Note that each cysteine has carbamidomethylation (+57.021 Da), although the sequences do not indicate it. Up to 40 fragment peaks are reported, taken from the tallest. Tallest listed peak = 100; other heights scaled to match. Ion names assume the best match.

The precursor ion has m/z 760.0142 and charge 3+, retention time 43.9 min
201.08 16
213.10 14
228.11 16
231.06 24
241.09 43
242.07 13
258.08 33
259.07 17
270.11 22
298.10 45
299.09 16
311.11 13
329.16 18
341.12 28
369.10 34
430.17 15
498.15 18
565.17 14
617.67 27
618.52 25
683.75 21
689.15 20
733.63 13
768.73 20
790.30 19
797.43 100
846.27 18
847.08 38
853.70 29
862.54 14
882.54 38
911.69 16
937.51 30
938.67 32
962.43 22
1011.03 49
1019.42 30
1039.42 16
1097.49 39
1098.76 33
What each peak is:
228.11	y2-H2O
231.06	a2
241.09	b2-H2O
298.10	b3-H2O
369.10	b4-H2O
498.15	b5-H2O
617.67	y11++
683.75	y12++
689.15	y7
768.73	y14++
790.30	y8
846.27	y16++
937.51	y9
1097.49	y10
Putative peptide: EEGAEAVGGIMHCFTGSAEVAR (0.90)
Calculated monoisotopic mass: 2277.0154 Da
Precursor mass error: +2.3 ppm
Bonds covered: 8 of 21
Protein's organism: Bacillus subtilis
Residues the ladder does not order: E1-A6, V7-G8, G9-I10, G16-R22

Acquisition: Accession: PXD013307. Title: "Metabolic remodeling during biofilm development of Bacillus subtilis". Source species: Bacillus subtilis subsp. subtilis NCIB 3610 = ATCC 6051 = DSM 10. Sample details: strain: NCIB 3610; material: pellicle biofilm cells; time: 28 h. Proteolysis: trypsin. Fragmentation technique: HCD. Fragment tolerance: 0.5 m/z.